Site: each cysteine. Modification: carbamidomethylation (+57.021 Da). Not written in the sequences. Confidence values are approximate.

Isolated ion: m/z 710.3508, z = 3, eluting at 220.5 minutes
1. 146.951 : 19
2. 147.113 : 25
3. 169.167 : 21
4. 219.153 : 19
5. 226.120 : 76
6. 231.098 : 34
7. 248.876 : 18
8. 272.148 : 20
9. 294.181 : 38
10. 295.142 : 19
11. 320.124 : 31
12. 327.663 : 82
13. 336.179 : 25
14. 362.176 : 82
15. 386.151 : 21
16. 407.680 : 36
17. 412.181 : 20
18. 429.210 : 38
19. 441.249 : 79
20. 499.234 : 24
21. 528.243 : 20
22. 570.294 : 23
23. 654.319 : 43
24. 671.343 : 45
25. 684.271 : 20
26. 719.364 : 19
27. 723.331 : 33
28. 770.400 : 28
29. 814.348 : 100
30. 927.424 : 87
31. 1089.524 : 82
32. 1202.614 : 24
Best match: KADNPQCLLGDFVTEFFK [very strong]
Modifications: only the fixed ones
Chemical formula: C97H145N23O29S
Share of listed intensity explained: 78%
Cleavages seen: 11 of 17
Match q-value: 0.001
Taxon: Felis catus
Peak assignments: 147.113 y1; 226.120 int. PQ; 231.098 int. TE; 294.181 y2; 295.142 int. FF; 320.124 int. GDF; 327.663 b6++; 336.179 y5++; 386.151 int. PQC; 407.680 b7++; 412.181 b4-NH3; 429.210 b4; 441.249 y3; 499.234 int. PQCL; 570.294 y4; 654.319 b6; 671.343 y5; 770.400 y6; 814.348 b7; 927.424 b8; 1089.524 y9; 1202.614 y10

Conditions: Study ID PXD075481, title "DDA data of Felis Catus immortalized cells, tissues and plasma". This one is from Felis catus. Sample conditions: material: brain tissue; health: healthy. The peptides result from digestion with trypsin. The mass spectrometer used was Q Exactive HF, with HCD as the fragmentation method.